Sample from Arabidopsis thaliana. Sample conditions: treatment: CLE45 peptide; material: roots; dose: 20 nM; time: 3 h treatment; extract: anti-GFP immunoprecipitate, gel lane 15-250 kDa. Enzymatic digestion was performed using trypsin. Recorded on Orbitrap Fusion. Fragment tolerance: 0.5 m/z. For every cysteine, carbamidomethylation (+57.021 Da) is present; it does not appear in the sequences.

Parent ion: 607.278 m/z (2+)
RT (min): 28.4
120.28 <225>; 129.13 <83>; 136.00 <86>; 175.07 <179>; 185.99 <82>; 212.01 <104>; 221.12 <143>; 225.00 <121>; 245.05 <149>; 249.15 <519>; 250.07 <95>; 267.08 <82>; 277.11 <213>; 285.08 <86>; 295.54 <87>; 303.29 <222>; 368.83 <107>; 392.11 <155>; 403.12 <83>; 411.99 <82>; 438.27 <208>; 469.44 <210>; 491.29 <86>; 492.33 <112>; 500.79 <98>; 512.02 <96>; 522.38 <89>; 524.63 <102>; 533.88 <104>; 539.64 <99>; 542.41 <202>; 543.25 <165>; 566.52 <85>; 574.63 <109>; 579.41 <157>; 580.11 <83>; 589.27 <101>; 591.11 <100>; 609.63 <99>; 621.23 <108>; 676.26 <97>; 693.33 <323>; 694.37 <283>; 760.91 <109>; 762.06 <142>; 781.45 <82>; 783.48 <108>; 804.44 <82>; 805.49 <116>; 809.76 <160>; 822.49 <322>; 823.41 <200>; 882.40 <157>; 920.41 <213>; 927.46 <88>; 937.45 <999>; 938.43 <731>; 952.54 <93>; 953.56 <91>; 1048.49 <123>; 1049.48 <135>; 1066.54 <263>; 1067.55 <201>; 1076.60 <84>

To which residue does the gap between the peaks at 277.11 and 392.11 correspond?
The interval measures 115.00 and matches aspartate (D), residue mass 115.03.

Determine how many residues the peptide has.
Its length is 9 residues.

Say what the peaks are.
y1-H2O 129.13, a2 249.15, b2 277.11, y2 303.29, b3 392.11, y6++ 411.99, y7++ 469.44, y8++ 533.88, y4 579.41, y5 693.33, y6-H2O 804.44, y6 822.49, y6 isotope 823.41, y7 937.45, y7 isotope 938.43, y8-H2O 1048.49, b8-H2O or y8-NH3 1049.48, y8 1066.54

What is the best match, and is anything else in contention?
FEDENFERK
Est. probability: 99%
Not ruled out: n/a

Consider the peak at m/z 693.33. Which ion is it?
Peak at m/z 693.33, assigned y5: the last 5 residues (NFERK), charge 1+.

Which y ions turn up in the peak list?
y2, y4, y5, y6, y7 and y8.